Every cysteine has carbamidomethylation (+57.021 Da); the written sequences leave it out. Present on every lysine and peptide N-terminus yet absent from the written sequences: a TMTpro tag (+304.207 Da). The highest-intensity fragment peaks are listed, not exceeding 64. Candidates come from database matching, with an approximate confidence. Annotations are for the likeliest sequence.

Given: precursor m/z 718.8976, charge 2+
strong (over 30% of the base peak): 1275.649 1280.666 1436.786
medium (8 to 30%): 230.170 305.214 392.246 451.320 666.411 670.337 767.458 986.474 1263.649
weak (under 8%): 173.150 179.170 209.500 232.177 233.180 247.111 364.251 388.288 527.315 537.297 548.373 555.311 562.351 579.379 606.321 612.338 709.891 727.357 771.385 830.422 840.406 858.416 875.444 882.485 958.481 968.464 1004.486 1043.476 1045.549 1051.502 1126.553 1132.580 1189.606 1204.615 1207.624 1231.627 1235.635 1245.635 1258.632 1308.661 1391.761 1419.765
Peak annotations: 451.320 is y1 +K, 579.379 is y2 +Q, 666.411 is y3 +S, 767.458 is y4 +T, 882.485 is y5 +D, 1045.549 is y6 +Y, 392.246 is b1 +S, 555.311 is b2 +Y, 670.337 is b3 +D, 771.385 is b4 +T, 858.416 is b5 +S, 986.474 is b6 +Q, 562.351 is y2-NH3, 537.297 is b2-H2O, 840.406 is b5-H2O, 968.464 is b6-H2O, 364.251 is a1, 527.315 is a2, 830.422 is a5, 958.481 is a6, 709.891 is parent-H2O++, 1436.786 is parent, 305.214 is tag ion
Ranking:
1. SYDTSQK (almost certain)
PTMs: only the fixed ones; Chemical formula: C50[13C]14H103N11[15N]4O21; Calculated mass: 1435.7804 Da; Error: +0.2 ppm; Cleavages seen: 6 of 6; Organism: Python bivittatus; Residues the ladder does not order: none

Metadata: The sample analysed here came from Python bivittatus. Recorded for this sample: material: heart ventricle tissue; mixed: pooled feeding timepoints (TMT multiplex). The enzyme used for digestion was trypsin. These spectra were measured on Q Exactive HF-X. Where isotope peaks gave a fragment's charge, it was converted to its singly charged m/z.